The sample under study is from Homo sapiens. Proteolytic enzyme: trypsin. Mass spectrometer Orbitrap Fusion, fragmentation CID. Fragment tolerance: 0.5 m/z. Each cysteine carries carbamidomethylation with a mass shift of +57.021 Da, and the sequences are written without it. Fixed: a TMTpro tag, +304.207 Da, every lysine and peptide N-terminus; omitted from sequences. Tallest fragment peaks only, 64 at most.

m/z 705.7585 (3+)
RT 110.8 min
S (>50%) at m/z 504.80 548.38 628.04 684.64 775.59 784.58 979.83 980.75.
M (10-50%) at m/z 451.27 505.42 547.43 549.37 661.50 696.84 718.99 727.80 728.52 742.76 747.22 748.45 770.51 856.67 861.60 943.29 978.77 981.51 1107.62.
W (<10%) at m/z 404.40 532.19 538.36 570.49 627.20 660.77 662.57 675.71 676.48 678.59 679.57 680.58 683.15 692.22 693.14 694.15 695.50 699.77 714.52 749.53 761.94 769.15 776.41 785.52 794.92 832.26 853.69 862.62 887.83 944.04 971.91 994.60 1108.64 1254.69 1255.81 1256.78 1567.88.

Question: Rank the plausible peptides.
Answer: {"VKGDMDISLPK": "99%"}

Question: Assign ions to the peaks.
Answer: y1+ 451.27, y2+ 548.38, y3+ 661.50, y4+ 748.45, y5+ 861.60, y7+ 1107.62, y10++ 856.67, b1+ 404.40, b4++ 504.80, b5++ 570.49, b6+ 1254.69, b6++ 628.04, b7++ 684.64, b8++ 727.80, b9+ 1567.88, b9++ 784.58, b8-H2O++ 718.99, b9-H2O++ 775.59, b7-H2O++ or b7-NH3++ 675.71, parent-H2O+++ 699.77, y2+ 13C 549.37, y3+ 13C 662.57, y4+ 13C 749.53, y5+ 13C 862.62, y7+ 13C 1108.64, b6+ 13C 1255.81

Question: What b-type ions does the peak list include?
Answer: b1, b4, b5, b6, b7, b8 and b9.